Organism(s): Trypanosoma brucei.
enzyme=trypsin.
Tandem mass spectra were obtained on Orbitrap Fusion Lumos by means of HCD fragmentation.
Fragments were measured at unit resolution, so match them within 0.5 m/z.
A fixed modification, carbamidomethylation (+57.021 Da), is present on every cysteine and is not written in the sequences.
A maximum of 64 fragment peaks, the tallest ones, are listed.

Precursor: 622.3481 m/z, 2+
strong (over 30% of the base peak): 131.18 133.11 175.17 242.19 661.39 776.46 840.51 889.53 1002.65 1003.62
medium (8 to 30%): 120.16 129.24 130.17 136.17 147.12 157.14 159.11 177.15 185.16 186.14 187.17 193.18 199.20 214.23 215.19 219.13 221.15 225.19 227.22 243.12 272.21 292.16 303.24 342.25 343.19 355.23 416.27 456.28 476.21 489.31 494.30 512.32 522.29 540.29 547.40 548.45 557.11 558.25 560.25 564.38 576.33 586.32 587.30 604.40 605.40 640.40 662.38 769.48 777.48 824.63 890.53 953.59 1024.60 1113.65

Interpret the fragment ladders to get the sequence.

The neutral mass is 1242.682 Da for the 2+ precursor at m/z 622.3481.

y series, reading in from the C-terminus, initial value water plus a proton (19.018):
y1 175.17: +156.15 = R
y2 303.24: +128.07 = K/Q
y3 416.27: +113.03 = L/I
y4 547.40: +131.13 = M
y5 661.39: +113.99 = N
y6 776.46: +115.07 = D
y7 889.53: +113.07 = L/I
y8 1002.65: +113.12 = L/I
The whole peptide (MH+) lies 241.04 above the last y ion, matching tentatively K/Q + L/I, order unknown

b series, read from the N-terminus, starting from a proton (1.007):
b2 242.19: +241.18 = tentatively K/Q + L/I, order unknown
b3 355.23: +113.04 = L/I

Putting the steps together: <gap 241.18>LLDNML(K/Q)R. This is not a full sequence. I and L are not distinguished.

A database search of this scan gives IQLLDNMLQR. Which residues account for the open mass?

241.18 Da is IQ, whose residues add up to 241.143.
Total: 1242.675 Da calculated, 1242.682 Da from the precursor.

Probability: 99%
Ion assignments: [(157.14, "y1-H2O+"), (175.17, "y1+"), (214.23, "a2+"), (225.19, "b2-NH3+"), (242.19, "b2+"), (303.24, "y2+"), (355.23, "b3+"), (416.27, "y3+"), (547.40, "y4+"), (661.39, "y5+"), (662.38, "y5+ M+1"), (776.46, "y6+"), (777.48, "y6+ M+1"), (889.53, "y7+"), (890.53, "y7+ M+1"), (1002.65, "y8+"), (1003.62, "y8+ M+1"), (1113.65, "y9-NH3+")]